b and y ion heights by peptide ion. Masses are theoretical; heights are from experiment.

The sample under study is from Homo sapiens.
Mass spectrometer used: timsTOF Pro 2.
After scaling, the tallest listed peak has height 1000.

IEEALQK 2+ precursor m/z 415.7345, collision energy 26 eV
243.134:405 b2,
275.171:37 y2,
372.177:167 b3,
388.255:1000 y3,
443.214:286 b4,
556.298:44 b5,
588.335:122 y5,
684.356:82 b6,
717.378:143 y6

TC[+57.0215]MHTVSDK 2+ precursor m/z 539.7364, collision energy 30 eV
262.086:485 b2,
262.140:257 y2,
349.172:733 y3,
448.240:198 y4,
530.185:208 b4,
549.288:119 y5,
631.233:119 b5,
686.347:475 y6,
817.333:248 b7,
817.387:1000 y7,
932.360:208 b8

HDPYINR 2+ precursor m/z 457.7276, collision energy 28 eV
253.093:486 b2,
289.162:120 y2,
402.246:137 y3,
513.209:383 b4,
565.309:229 y4,
626.293:481 b5,
662.362:1000 y5,
740.336:229 b6,
777.389:208 y6

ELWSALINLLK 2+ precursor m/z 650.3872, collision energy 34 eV
373.281:981 y3,
429.213:827 b3,
487.324:769 y4,
713.492:1000 y6,
784.529:481 y7,
871.561:577 y8,
1057.641:827 y9

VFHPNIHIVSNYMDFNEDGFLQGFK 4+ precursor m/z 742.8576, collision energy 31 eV
294.181:242 y2,
351.203:484 y3,
384.203:414 b3,
398.721:414 y7^2,
423.224:469 b7^2,
456.235:367 y8^2,
479.261:469 y4,
479.767:383 b8^2,
520.756:602 y9^2,
529.301:445 b9^2,
572.817:414 b10^2,
577.777:453 y10^2,
592.345:1000 y5,
629.838:633 b11^2,
651.312:414 y11^2,
708.383:78 b6,
711.370:641 b12^2,
739.414:289 y6,
776.890:516 b13^2,
796.435:438 y7,
834.404:672 b14^2,
845.442:94 b7,
907.938:195 b15^2,
911.462:328 y8,
958.526:352 b8,
964.959:203 b16^2,
1005.949:438 y17^2,
1029.481:211 b17^2,
1040.505:172 y9,
1115.505:484 b19^2,
1154.548:164 y10,
1189.039:195 b20^2

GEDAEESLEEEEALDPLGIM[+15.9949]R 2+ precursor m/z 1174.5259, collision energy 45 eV
322.154:1000 y2,
373.135:158 b4,
492.260:645 y4,
502.178:197 b5,
631.221:579 b6,
702.397:697 y6,
718.253:290 b7,
817.424:553 y7,
831.337:368 b8,
930.508:658 y8,
960.379:395 b9,
1001.545:316 y9,
1089.422:447 b10,
1130.587:158 y10,
1646.655:132 b15

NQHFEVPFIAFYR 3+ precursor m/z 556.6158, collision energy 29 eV
380.168:1000 b3,
485.251:561 y3,
556.288:682 y4,
656.279:606 b5,
669.372:167 y5,
755.347:515 b6,
816.440:455 y6,
999.468:424 b8

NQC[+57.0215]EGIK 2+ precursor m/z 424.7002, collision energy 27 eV
243.109:622 b2,
317.218:1000 y3,
446.261:146 y4,
606.292:583 y5,
734.350:107 y6

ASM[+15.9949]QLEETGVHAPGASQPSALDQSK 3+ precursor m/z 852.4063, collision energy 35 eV
434.170:149 b4,
477.230:487 y4,
547.254:595 b5,
590.314:459 y5,
635.790:297 b12^2,
643.323:635 y13^2,
747.371:541 y15^2,
748.384:406 y7,
805.340:567 b7,
825.416:1000 y17^2,
875.940:662 y18^2,
940.461:459 y19^2,
983.452:351 b20^2,
1004.982:487 y20^2,
1060.527:419 y10